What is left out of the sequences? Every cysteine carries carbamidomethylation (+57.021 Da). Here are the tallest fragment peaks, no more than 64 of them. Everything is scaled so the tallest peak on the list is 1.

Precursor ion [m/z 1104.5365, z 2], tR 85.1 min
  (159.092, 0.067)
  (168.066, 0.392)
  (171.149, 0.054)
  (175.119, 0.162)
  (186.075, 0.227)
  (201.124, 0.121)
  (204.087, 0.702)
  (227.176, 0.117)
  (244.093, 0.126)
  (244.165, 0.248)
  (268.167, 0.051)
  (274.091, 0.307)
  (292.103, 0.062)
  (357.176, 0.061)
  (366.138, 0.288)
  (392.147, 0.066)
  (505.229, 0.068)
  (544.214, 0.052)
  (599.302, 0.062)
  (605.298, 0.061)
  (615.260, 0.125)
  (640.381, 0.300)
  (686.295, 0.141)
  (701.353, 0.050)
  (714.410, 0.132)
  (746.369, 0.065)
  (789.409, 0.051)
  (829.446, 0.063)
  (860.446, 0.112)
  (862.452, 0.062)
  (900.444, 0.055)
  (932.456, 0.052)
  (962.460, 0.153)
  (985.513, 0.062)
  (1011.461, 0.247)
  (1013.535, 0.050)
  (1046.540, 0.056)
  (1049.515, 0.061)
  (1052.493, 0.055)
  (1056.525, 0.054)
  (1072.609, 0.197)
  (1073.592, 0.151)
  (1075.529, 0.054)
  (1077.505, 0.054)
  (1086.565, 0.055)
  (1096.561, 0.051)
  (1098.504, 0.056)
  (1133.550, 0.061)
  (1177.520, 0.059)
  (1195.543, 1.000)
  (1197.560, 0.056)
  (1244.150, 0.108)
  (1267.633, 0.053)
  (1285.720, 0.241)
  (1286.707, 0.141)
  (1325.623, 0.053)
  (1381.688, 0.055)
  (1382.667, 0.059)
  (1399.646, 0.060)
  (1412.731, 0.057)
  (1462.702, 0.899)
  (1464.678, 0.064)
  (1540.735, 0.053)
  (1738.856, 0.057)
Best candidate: LLQDEFPGIPSPLDAAVECH, probability 99%
Mods: only the fixed ones
Elemental formula: C98H150N24O32S
Monoisotopic mass: 2207.0569 Da
Backbone bonds with an ion: 10 of 19
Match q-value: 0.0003
Protein match: Hemopexin (HPX, P02790)
Position in protein: 131-150
Annotated peaks:
* 227.18 = b_2
* 268.17 = internal PGI
* 357.18 = internal LQD
* 392.15 = internal DEF
* 544.21 = y_4
* 599.30 = b_5
* 615.26 = y_5
* 686.30 = y_6
* 746.37 = b_6
* 900.44 = b_8
* 1011.46 = y_9
* 1013.54 = b_9
* 1098.50 = y_10
* 1177.52 = y_11-H2O
* 1195.54 = y_11
* 1462.70 = y_14

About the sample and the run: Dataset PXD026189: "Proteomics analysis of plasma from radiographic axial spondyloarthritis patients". In terms of species, the sample is from Homo sapiens. Conditions of this sample: material: depleted plasma; treatment: adalimumab; clinical group: axial spondyloarthritis, responder. Enzyme used for proteolysis: trypsin. MS used: Q Exactive HF.